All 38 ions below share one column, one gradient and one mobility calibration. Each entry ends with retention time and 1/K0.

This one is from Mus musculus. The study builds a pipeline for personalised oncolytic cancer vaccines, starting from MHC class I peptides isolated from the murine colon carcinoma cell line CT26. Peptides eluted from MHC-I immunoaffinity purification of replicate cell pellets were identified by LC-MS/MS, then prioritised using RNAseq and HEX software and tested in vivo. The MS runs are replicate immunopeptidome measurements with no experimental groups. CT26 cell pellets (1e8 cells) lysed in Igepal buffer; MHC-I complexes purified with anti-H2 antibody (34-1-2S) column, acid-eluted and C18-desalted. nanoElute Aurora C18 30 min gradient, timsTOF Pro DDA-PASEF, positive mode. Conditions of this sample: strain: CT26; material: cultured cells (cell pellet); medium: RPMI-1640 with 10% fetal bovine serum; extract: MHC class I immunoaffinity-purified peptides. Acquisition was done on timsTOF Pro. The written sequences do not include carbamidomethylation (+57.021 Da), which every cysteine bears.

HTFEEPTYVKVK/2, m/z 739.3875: 12.9 min, 1/K0 1.080
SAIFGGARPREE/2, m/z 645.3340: 11.7 min, 1/K0 1.007
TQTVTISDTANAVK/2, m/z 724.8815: 14.9 min, 1/K0 1.020
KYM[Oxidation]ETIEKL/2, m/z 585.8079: 12.4 min, 1/K0 0.933
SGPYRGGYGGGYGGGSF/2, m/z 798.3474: 15.9 min, 1/K0 1.047
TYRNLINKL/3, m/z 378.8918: 15.8 min, 1/K0 0.713
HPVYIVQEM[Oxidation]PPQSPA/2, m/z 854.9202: 17.2 min, 1/K0 1.094
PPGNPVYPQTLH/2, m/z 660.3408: 20.5 min, 1/K0 0.972
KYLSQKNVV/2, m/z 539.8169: 10.3 min, 1/K0 0.915
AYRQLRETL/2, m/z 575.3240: 11.9 min, 1/K0 0.945
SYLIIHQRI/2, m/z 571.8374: 16.4 min, 1/K0 0.968
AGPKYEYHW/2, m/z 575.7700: 13.9 min, 1/K0 0.934
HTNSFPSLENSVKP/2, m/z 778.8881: 16.8 min, 1/K0 1.064
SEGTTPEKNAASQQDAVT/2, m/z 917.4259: 10.8 min, 1/K0 1.133
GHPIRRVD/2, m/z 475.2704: 9.3 min, 1/K0 0.846
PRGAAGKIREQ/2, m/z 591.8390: 9.2 min, 1/K0 0.919
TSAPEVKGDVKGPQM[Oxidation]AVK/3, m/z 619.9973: 10.8 min, 1/K0 0.957
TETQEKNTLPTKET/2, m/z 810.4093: 9.6 min, 1/K0 1.072
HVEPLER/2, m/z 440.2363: 2.0 min, 1/K0 0.836
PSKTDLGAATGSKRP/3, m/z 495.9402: 14.1 min, 1/K0 0.850
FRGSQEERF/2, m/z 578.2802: 12.5 min, 1/K0 0.900
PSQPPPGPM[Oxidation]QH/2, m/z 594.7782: 8.9 min, 1/K0 0.898
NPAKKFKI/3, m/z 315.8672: 0.7 min, 1/K0 0.679
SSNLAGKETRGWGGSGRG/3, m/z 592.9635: 9.7 min, 1/K0 0.863
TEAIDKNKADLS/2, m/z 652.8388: 10.3 min, 1/K0 0.969
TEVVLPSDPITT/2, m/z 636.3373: 24.2 min, 1/K0 0.963
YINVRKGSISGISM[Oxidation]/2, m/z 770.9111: 12.7 min, 1/K0 1.067
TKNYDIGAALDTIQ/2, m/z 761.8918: 21.7 min, 1/K0 1.045
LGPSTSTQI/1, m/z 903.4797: 16.5 min, 1/K0 1.122
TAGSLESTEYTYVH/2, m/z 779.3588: 17.1 min, 1/K0 1.068
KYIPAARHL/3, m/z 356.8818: 9.7 min, 1/K0 0.736
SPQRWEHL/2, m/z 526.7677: 11.7 min, 1/K0 0.873
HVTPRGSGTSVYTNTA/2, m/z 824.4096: 10.3 min, 1/K0 1.115
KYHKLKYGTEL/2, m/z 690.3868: 9.6 min, 1/K0 1.030
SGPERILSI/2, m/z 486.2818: 19.6 min, 1/K0 0.824
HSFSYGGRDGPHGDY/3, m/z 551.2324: 11.2 min, 1/K0 0.881
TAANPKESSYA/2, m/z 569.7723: 8.8 min, 1/K0 0.917
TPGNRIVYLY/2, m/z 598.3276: 19.8 min, 1/K0 0.941